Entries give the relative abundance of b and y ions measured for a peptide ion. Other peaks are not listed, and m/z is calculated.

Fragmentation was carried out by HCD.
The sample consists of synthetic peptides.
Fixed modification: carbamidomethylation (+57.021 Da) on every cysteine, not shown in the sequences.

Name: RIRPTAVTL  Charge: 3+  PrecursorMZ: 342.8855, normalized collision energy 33
132.1019=0.74 "y1"
213.6504=0.03 "b3²⁺"
233.1496=0.15 "y2"
270.1924=0.03 "b2"
312.7007=0.28 "b5²⁺"
348.2192=1.00 "b6²⁺"
397.7534=0.45 "b7²⁺"
448.2773=0.10 "b8²⁺"
624.3940=0.05 "b5"
695.4311=0.20 "b6"
794.4995=0.06 "b7"

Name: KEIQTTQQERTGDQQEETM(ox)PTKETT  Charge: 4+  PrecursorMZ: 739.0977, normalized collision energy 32
120.0655=0.86 "y1"
221.1132=0.36 "y2"
250.1474=0.01 "b4²⁺"
258.1448=0.13 "b2"
300.6712=0.02 "b5²⁺"
338.6792=0.49 "y6²⁺"
350.1558=0.03 "y3"
351.1951=0.03 "b6²⁺"
371.2289=0.22 "b3"
412.1969=0.13 "y7²⁺"
415.2243=0.04 "b7²⁺"
462.7208=0.12 "y8²⁺"
478.2508=0.22 "y4"
479.2536=0.10 "b8²⁺"
499.2875=0.10 "b4"
505.9181=0.01 "b13³⁺"
527.2421=0.01 "y9²⁺"
543.7749=0.03 "b9²⁺"
548.6043=0.10 "b14³⁺"
579.2985=0.09 "y5"
591.2905=0.09 "b15³⁺"
600.3351=0.08 "b5"
621.8255=0.14 "b10²⁺"
634.3047=0.10 "b16³⁺"
672.3493=0.07 "b11²⁺"
676.3512=1.00 "y6"
700.8600=0.07 "b12²⁺"
701.3828=0.11 "b6"
711.0015=0.07 "b18³⁺"
758.3735=0.51 "b13²⁺"
760.0132=0.01 "b19³⁺"
822.4028=0.51 "b14²⁺"
823.3866=0.26 "y7"
829.4414=0.05 "b7"
886.4321=0.42 "b15²⁺"
899.4153=0.01 "y23³⁺"
911.7593=0.10 "b23³⁺"
924.4343=0.13 "y8"
934.4205=0.04 "y16²⁺"
942.4296=0.11 "y24³⁺"
945.4418=0.07 "b24³⁺"
950.9534=0.32 "b16²⁺"
957.5000=0.01 "b8"
1015.4747=0.23 "b17²⁺"
1053.4769=0.04 "y9"
1065.9985=0.09 "b18²⁺"
1139.5162=0.07 "b19²⁺"

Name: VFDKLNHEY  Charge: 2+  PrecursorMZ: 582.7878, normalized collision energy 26
182.0812=0.12 "y1"
247.1441=0.22 "b2"
311.1237=0.06 "y2"
362.1711=0.10 "b3"
402.2060=0.06 "y6²⁺"
427.7296=0.22 "b7²⁺"
448.1827=0.12 "y3"
459.7194=0.22 "y7²⁺"
490.2660=0.04 "b4"
492.2509=1.00 "b8²⁺"
533.2536=0.53 "y8²⁺"
562.2256=0.09 "y4"
603.3501=0.07 "b5"
675.3097=0.20 "y5"
717.3930=0.06 "b6"
803.4046=0.16 "y6"
854.4519=0.25 "b7"
918.4316=0.73 "y7"
983.4945=0.05 "b8"
1065.5000=0.23 "y8"